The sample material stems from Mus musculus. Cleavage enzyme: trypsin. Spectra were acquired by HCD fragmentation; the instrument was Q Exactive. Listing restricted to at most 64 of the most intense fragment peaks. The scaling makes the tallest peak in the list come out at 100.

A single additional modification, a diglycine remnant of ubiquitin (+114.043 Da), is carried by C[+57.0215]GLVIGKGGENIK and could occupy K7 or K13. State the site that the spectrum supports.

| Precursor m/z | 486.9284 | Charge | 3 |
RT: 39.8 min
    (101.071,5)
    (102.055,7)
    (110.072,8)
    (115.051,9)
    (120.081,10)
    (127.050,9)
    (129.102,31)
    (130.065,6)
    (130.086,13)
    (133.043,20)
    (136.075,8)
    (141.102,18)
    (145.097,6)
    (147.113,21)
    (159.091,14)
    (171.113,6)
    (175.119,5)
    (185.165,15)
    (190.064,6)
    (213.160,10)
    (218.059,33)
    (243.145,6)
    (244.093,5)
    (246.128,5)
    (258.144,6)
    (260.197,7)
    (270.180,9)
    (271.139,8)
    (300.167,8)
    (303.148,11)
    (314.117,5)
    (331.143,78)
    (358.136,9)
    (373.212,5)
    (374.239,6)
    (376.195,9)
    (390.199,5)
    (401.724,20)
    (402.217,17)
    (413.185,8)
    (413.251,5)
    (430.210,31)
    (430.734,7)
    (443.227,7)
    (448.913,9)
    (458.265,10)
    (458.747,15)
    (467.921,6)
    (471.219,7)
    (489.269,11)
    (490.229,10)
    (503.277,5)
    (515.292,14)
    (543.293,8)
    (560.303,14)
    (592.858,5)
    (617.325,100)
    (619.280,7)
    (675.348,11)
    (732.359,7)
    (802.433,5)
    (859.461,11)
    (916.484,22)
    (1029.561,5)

The peptide is C[+57.0215]GLVIGK[+114.0429]GGENIK, with the modification on K7. What is seen for y1 at 147.113, y2 at 260.197 and y5 at 560.303 fits K7 and does not fit K13.

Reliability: firm
Matched peaks:
| m/z | ion |
|---|---|
| 617.325 | y6 |
| 331.143 | b3 |
| 218.059 | b2 |
| 129.102 | y1-H2O |
| 430.210 | b4 |
| 916.484 | y8 |
| 147.113 | y1 |
| 133.043 | a1 |
| 402.217 | a4 |
| 185.165 | internal-LV-CO |
| 458.747 | y8++ |
| 560.303 | y5 |
| 515.292 | y9++ |
| 130.086 | y1-NH3 |
| 859.461 | y7 |
| 303.148 | a3 |
| 213.160 | internal-LV |
| 270.180 | internal-GLV |
| 358.136 | internal-GGEN |
| 115.051 | internal-GG |
| 300.167 | internal-GK[+114.0429] |
| 543.293 | b5 |
| 260.197 | y2 |
| 102.055 | imm(E) |
| 171.113 | internal-GL |
| 374.239 | y3 |
| 190.064 | a2 |
| 413.251 | internal-IGK[+114.0429] |
| 1029.561 | y9 |
| 244.093 | internal-EN |
| 503.277 | y4 |